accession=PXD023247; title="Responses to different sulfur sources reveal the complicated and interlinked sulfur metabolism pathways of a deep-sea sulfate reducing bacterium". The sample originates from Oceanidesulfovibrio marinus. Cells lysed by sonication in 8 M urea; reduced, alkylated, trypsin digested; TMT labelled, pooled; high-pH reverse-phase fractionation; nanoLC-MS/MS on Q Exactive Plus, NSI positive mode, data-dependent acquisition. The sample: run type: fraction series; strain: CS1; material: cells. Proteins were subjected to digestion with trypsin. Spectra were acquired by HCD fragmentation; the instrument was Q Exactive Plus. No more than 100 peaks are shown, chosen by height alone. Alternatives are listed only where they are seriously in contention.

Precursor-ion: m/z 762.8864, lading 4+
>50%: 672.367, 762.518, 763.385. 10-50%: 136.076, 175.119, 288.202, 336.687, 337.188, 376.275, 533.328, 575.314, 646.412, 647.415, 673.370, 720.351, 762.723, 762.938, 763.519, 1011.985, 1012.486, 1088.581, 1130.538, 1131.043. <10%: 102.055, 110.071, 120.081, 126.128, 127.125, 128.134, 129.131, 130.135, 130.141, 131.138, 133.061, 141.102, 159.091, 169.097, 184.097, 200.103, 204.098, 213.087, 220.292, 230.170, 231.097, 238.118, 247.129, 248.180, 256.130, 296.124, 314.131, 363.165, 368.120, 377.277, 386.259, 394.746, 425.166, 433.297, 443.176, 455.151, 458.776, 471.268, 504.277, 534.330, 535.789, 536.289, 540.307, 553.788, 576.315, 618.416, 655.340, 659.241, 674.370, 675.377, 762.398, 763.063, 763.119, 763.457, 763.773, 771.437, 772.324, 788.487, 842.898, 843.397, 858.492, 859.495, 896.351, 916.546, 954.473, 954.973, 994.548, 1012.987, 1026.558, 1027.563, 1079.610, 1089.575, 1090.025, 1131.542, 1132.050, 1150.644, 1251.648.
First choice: [TMT6plex]-GVFLPDTEYLGFSHDDPGTVPASELR
Reliability: almost certain
Modified residues: a TMT 6/10/11-plex tag on the N-terminus
Precursor error: +2.8 ppm
Explained intensity: 59%
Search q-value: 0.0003
Source protein: GyrI-like domain-containing protein (E8L03_16795, A0ABX6NKB6)
Residues: 40-65
Organism: Oceanidesulfovibrio marinus
Ion assignments: y_6+ (672.367); b_4+ (646.412); imm(Y) (136.076); y_6++ (336.687); y_6+ isotope (673.370); b_3+ (533.328); b_19-H2O++ isotope (1131.043); b_16++ isotope (1012.486); b_16++ (1011.985); y_6++ isotope (337.188); b_8+ (1088.581); b_4+ isotope (647.415); b_19-H2O++ (1130.538); y_2+ (288.202); y_5+ (575.314); y_1+ (175.119); y_10+ (1026.558); PD internal (213.087); intact tag (230.170); b_19-H2O++ 2nd isotope (1131.542); y_4+ (504.277); b_16++ 2nd isotope (1012.987); reporter ion (129.131); imm(F) (120.081); reporter ion (126.128); reporter ion (130.141); b_6+ (858.492); reporter ion (127.125); reporter ion (130.135); imm(H) (110.071); reporter ion (131.138); reporter ion (128.134); PA internal (169.097); PGT-H2O internal (238.118); b_2+ (386.259); y_10+ isotope (1027.563); b_8+ isotope (1089.575); imm(E) (102.055); PA-CO internal (141.102); b_3+ isotope (534.330); SHDD internal (455.151); a_4+ (618.416); y_7+ (771.437); b_9+ (1251.648); HDD internal (368.120); y_6+ 2nd isotope (674.370); y_16++ isotope (843.397); PDTE internal (443.176); y_16++ (842.898); b_15++ (954.473); PGT internal (256.130); b_15++ isotope (954.973); b_6+ isotope (859.495); TE internal (231.097); y_6-NH3+ (655.340); b_19-H2O++ 3rd isotope (1132.050); y_5+ isotope (576.315)